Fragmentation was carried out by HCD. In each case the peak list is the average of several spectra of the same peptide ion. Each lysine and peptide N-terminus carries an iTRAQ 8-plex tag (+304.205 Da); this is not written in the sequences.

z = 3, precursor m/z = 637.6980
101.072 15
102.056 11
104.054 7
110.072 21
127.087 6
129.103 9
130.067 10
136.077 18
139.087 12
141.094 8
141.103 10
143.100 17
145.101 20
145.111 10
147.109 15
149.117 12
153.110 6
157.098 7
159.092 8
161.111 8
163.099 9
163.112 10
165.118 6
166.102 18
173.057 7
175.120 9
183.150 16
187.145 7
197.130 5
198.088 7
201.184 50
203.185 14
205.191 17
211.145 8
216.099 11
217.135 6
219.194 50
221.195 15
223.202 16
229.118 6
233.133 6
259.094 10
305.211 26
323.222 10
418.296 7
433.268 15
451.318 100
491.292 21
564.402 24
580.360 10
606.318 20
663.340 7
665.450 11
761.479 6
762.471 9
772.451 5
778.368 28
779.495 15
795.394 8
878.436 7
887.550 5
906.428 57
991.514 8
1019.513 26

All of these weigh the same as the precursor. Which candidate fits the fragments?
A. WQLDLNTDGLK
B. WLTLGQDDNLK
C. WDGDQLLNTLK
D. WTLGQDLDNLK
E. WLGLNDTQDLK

Best fit: C
A count of matched b and y ions gives 3 for A, 3 for B, 10 for C, 4 for D and 3 for E.

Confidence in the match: 0.99
Annotation:
mz,ion
451.32,y1
906.43,b5
778.37,b4
305.21,tag ion
1019.51,b6
564.40,y2
491.29,b1
606.32,b2
779.50,y4
101.07,Imm-Q
665.45,y3
762.47,y4-NH3
159.09,Imm-W
991.51,a6
663.34,b3
878.44,a5
761.48,y4-H2O